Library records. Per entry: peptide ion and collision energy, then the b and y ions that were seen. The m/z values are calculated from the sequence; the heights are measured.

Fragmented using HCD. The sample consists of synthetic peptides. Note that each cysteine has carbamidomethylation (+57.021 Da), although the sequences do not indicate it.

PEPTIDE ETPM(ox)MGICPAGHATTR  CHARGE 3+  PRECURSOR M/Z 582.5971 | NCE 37
175.1190/1300 = y1
231.0975/300 = b2
293.1588/1600 = y5++
321.6695/800 = y6++
357.1881/800 = y7++
377.2143/900 = y3
405.7145/3000 = y8++
448.2514/3201 = y4
485.7298/2800 = y9++
570.7826/500 = y11++
585.3104/1700 = y5
636.3028/1200 = y12++
642.3318/4299 = y6
709.8205/300 = y13++
713.3689/1899 = y7
810.4217/10000 = y8
970.4523/3501 = y9
1083.5364/300 = y10
1140.5579/1500 = y11
1271.5984/900 = y12

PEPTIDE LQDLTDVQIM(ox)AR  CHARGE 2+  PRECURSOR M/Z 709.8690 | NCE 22
175.1190/500 = y1
242.1499/7798 = b2
246.1561/800 = y2
357.1768/5498 = b3
393.1915/2300 = y3
470.2609/2500 = b4
475.2422/100 = y8++
506.2755/2300 = y4
571.3086/1300 = b5
589.2977/300 = y10++
634.3341/4800 = y5
653.3270/1500 = y11++
686.3356/1200 = b6
733.4025/2200 = y6
785.4039/1600 = b7
848.4294/4700 = y7
913.4625/800 = b8
949.4772/7700 = y8
1026.5466/700 = b9
1062.5612/2000 = y9
1173.5820/200 = b10
1177.5881/10000 = y10
1244.6191/200 = b11

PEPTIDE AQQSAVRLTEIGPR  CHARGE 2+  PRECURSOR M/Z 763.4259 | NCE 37
175.1190/3845 = y1
200.1030/6924 = b2
272.1717/769 = y2
328.1616/1538 = b3
329.1932/2307 = y3
442.2773/10000 = y4
672.3675/3076 = y6
741.4002/4614 = b7
785.4516/4614 = y7
1084.5746/9229 = b10
1197.6586/1538 = b11
1254.6801/3076 = b12

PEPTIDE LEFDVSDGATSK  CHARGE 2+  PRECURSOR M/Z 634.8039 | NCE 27
147.1128/100 = y1
234.1448/400 = y2
243.1339/10000 = b2
335.1925/600 = y3
390.2024/600 = b3
406.2296/100 = y4
463.2511/1200 = y5
505.2293/1100 = b4
513.7405/1200 = y10++
578.2780/1000 = y6
604.2977/400 = b5
665.3101/5298 = y7
764.3785/2300 = y8
879.4054/2800 = y9
1026.4739/7100 = y10
1155.5165/700 = y11

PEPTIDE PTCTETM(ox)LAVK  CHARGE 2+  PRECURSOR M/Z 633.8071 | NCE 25
147.1128/2800 = y1
199.1077/7100 = b2
246.1812/2600 = y2
317.2183/1500 = y3
359.1384/2500 = b3
430.3024/800 = y4
460.1860/1100 = b4
534.7568/4299 = y9++
577.3378/800 = y5
585.2807/3301 = y10++
589.2286/1400 = b5
678.3855/3000 = y6
690.2763/200 = b6
807.4280/2700 = y7
837.3117/1000 = b7
908.4758/6602 = y8
950.3958/800 = b8
1021.4329/1700 = b9
1068.5063/10000 = y9
1120.5013/1000 = b10
1169.5541/4199 = y10

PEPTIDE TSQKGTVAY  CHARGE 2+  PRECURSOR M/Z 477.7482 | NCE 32
182.0812/10000 = y1
189.0870/1000 = b2
253.1183/3301 = y2
302.1585/200 = b6++
317.1456/200 = b3
445.2405/300 = b4
502.2620/400 = b5
603.3097/1600 = b6
638.3508/600 = y6
702.3781/1801 = b7
766.4094/300 = y7
773.4152/900 = b8
853.4414/300 = y8

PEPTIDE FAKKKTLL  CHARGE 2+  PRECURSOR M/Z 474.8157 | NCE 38
132.1019/7598 = y1
219.1128/4500 = b2
238.1550/900 = b4++
245.1860/3601 = y2
347.2078/1000 = b3
352.7263/1500 = b6++
365.7629/3601 = y6++
401.2815/8101 = y7++
409.2683/4500 = b7++
474.3286/6099 = y4
602.4236/10000 = y5
704.4454/2200 = b6
730.5186/7598 = y6
801.5557/3501 = y7

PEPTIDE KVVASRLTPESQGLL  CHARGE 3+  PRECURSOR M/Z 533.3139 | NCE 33
132.1019/8999 = y1
228.1707/900 = b2
245.1860/1200 = y2
302.2074/200 = y3
327.2391/500 = b3
398.2762/200 = b4
428.2742/1600 = b8++
476.8005/200 = b9++
541.3218/2700 = b10++
584.8379/2600 = b11++
648.8671/1400 = b12++
677.3779/10000 = b13++
733.9199/1100 = b14++
754.4934/200 = b7
855.5411/1600 = b8
1081.6365/300 = b10
1168.6685/300 = b11
1353.7485/200 = b13

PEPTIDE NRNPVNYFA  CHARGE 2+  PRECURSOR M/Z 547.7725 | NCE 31
237.1234/3501 = y2
241.6271/300 = b4++
271.1513/500 = b2
291.1613/900 = b5++
348.1828/1300 = b6++
385.1942/2400 = b3
400.1867/200 = y3
429.7145/2300 = b7++
482.2470/200 = b4
581.3154/3401 = b5
695.3583/10000 = b6
858.4217/8799 = b7
1005.4901/100 = b8

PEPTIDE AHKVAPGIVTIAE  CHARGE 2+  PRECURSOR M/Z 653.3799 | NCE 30
148.0604/1343 = y1
209.1033/2090 = b2
219.0975/4478 = y2
332.1816/1045 = y3
337.1983/746 = b3
387.7347/1642 = b8++
433.2293/895 = y4
436.2667/1045 = b4
437.2689/5225 = b9++
487.7927/10000 = b10++
507.3038/3730 = b5
532.2977/448 = y5
544.3348/2388 = b11++
579.8533/1642 = b12++
774.4621/2986 = b8
799.4560/1194 = y8
873.5305/2986 = b9
974.5782/2837 = b10
1087.6622/1045 = b11
1097.6565/597 = y11

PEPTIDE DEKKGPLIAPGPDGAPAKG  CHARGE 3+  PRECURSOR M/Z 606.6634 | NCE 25
204.1343/300 = y2
245.0768/700 = b2
356.6848/800 = y8++
372.2242/500 = y4
384.7162/200 = b7++
385.1956/200 = y9++
433.7220/10000 = y10++
441.2582/700 = b8++
469.2405/2400 = y11++
476.7767/3701 = b9++
500.2827/500 = y6
525.3031/600 = b10++
553.8138/600 = b11++
659.8537/300 = b13++
712.3624/800 = y8
723.4092/200 = y16++
723.8830/700 = b15++
768.4250/200 = b7
769.3839/900 = y9
787.4567/200 = y17++
807.9279/700 = b17++
866.4366/4900 = y10
881.5091/1000 = b8
937.4738/600 = y11
952.5462/2900 = b9
1106.6205/100 = b11

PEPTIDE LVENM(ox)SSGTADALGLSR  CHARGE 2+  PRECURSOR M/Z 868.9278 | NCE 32
175.1190/1200 = y1
213.1598/3899 = b2
262.1510/2800 = y2
342.2024/1100 = b3
375.2350/1000 = y3
432.2565/6401 = y4
456.2453/800 = b4
545.3406/2400 = y5
603.2807/1300 = b5
616.3777/6001 = y6
641.3088/200 = y13++
690.3127/200 = b6
698.3303/400 = y14++
731.4046/3501 = y7
762.8516/200 = y15++
802.4418/4199 = y8
812.3858/100 = y16++
903.4894/2500 = y9
960.5109/7900 = y10
1047.5430/7300 = y11
1134.5750/10000 = y12
1281.6104/1400 = y13
1395.6533/1200 = y14
1524.6959/1000 = y15